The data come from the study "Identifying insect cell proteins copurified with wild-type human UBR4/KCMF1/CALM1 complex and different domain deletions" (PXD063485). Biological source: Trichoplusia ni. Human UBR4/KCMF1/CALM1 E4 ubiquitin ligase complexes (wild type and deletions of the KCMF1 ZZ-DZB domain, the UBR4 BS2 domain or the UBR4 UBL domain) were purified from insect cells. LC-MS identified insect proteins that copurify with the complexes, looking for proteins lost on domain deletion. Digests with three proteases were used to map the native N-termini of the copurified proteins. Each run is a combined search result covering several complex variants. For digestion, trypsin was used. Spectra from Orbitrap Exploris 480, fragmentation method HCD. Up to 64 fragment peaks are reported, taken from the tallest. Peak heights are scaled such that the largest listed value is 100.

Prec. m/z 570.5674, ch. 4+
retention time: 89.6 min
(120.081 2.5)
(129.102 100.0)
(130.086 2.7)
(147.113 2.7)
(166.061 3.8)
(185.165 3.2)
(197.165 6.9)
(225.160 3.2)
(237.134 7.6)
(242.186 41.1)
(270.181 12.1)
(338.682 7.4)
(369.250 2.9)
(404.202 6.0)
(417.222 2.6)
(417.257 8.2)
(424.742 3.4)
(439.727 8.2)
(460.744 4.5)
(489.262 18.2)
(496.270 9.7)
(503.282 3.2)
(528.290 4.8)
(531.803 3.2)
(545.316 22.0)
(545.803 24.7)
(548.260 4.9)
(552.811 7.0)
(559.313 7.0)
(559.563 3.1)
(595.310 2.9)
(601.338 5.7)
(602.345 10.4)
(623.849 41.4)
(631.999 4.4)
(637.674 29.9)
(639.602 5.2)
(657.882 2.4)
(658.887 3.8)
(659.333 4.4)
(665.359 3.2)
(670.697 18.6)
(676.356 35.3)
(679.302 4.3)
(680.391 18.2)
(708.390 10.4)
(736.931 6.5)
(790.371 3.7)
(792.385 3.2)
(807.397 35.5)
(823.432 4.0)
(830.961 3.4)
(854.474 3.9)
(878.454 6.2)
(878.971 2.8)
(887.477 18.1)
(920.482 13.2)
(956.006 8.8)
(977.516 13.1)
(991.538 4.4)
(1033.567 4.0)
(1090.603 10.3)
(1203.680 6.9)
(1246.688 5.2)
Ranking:
- [Carbamidomethyl]-VLVHNVRELEILMMQNRK [0.70]
- none of these [0.30]
Observed mass: 2278.240 Da
Peak labels:
- 129.102: a1
- 623.849: b10++
- 242.186: a2
- 807.397: y6
- 676.356: y5
- 637.674: y15+++
- 545.316: y4
- 670.697: y16+++
- 680.391: b11++
- 887.477: y14++
- 920.482: y7
- 270.181: b2
- 708.390: y17+++
- 602.345: b5-H2O
- 956.006: y15++
- 417.257: y3
- 237.134: int(VH)
- 338.682: y5++
- 736.931: b12++
- 404.202: y6++
- 1246.688: b10
- 528.290: y4-NH3
- 460.744: y7++
- 659.333: y5-NH3
- 1033.567: y8
- 790.371: y6-NH3
- 369.250: b3
- 878.971: y14-NH3++
- 130.086: y1-NH3
- 147.113: y1